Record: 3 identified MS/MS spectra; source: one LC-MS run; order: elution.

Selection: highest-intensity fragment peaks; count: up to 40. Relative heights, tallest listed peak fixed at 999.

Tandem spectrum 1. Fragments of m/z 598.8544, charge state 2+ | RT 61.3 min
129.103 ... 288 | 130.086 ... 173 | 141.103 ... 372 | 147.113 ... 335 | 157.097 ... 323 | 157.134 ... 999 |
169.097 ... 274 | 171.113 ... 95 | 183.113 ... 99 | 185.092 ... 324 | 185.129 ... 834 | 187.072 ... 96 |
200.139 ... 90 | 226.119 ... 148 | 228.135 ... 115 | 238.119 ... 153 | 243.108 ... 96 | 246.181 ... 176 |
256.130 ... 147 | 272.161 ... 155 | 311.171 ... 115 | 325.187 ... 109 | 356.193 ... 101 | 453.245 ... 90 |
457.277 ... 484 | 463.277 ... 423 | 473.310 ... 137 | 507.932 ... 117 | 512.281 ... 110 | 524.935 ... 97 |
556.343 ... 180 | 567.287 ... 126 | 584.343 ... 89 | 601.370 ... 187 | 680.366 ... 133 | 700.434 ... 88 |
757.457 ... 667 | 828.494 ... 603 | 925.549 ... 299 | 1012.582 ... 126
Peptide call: ALSPAGVQNLVK (secure, 99%)
Ions assigned:
y1-H2O: 129.103
y1-NH3: 130.086
int. PA-CO: 141.103
y1: 147.113
int. GV: 157.097
a2: 157.134
int. PA: 169.097
int. SP: 185.092
b2: 185.129
int. VQ-CO: 200.139
int. PAG: 226.119
int. VQ: 228.135
int. SPA-H2O: 238.119
int. QN: 243.108
y2: 246.181
int. SPA: 256.130
b3: 272.161
int. PAGV: 325.187
int. QNL: 356.193
int. PAGVQ: 453.245
y9++: 463.277
y4: 473.310
int. PAGVQN: 567.287
y5-NH3: 584.343
y5: 601.370
y6: 700.434
y7: 757.457
y8: 828.494
y9: 925.549
y10: 1012.582

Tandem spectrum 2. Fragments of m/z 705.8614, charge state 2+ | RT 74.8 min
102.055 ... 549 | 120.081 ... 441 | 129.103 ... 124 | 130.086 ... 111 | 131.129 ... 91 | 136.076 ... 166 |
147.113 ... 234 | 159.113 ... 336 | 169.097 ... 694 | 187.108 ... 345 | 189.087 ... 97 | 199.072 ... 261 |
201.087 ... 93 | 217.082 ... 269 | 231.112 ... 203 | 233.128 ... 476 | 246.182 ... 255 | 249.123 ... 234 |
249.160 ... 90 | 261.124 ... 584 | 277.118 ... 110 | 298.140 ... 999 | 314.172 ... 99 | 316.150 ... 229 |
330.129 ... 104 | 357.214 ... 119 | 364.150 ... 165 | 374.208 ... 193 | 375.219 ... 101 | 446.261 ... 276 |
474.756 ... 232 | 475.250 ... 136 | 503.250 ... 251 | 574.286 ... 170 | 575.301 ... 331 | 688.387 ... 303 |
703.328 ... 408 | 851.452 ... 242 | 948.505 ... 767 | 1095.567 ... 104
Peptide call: VSEFPYIEAEVK (secure, 99%)
Ions assigned:
imm(E): 102.055
imm(F): 120.081
y1-H2O: 129.103
y1-NH3: 130.086
imm(Y): 136.076
y1: 147.113
a2: 159.113
b2-H2O: 169.097
b2: 187.108
int. SE-CO: 189.087
int. SE-H2O: 199.072
int. EA: 201.087
int. SE: 217.082
int. PY-CO: 233.128
y2: 246.182
int. EF-CO: 249.123
int. PY: 261.124
int. EF: 277.118
b3-H2O: 298.140
int. IEA: 314.172
b3: 316.150
int. EAE: 330.129
y3-H2O: 357.214
int. SEF: 364.150
int. PYI: 374.208
y4: 446.261
y8++: 474.756
int. PYIE: 503.250
int. PYIEA: 574.286
y5: 575.301
y6: 688.387
int. PYIEAE: 703.328
y7: 851.452
y8: 948.505
y9: 1095.567

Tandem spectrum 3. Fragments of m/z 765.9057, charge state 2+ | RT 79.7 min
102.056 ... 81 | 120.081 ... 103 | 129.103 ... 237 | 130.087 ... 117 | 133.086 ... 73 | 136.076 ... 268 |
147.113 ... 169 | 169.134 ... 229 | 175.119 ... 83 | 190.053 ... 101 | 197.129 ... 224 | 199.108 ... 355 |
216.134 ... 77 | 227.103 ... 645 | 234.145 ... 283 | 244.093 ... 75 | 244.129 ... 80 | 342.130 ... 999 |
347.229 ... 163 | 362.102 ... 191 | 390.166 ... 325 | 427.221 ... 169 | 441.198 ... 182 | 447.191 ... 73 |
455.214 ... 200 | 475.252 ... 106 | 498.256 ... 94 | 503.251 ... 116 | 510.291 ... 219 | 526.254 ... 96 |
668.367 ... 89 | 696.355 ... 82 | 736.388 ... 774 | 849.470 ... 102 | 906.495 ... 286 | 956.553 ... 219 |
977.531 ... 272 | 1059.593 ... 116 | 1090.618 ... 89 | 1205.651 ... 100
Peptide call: VPEDLAGLPEYLSK (secure, 99%)
Ions assigned:
imm(E): 102.056
y1-H2O: 129.103
y1-NH3: 130.087
imm(Y): 136.076
y1: 147.113
a2: 169.134
b2: 197.129
int. PE-CO: 199.108
y2-H2O: 216.134
int. PE: 227.103
y2: 234.145
int. PED: 342.130
y3: 347.229
int. PEY: 390.166
b4: 441.198
int. PEDL: 455.214
int. LPEY: 503.251
y4: 510.291
int. PEDLA: 526.254
y6: 736.388
y7: 849.470
y8: 906.495
y9: 977.531
y10: 1090.618
y11: 1205.651

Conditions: The sample was obtained from Homo sapiens. HEPES/NP-40 lysis, reduction, alkylation, in-solution trypsin digestion, C18 desalting, SCX fractionation, Fe-IMAC phosphopeptide enrichment; EASY-nLC C18 nano-LC on a Q Exactive, positive-mode DDA top-10 HCD, 110 min gradient. Sample conditions: material: primary macrophages; treatment: uninfected; time: 6 h; extract: phosphopeptide enrichment (iron affinity); method: Q Exactive positive DDA top10 HCD, 110 min gradient. These are HCD spectra.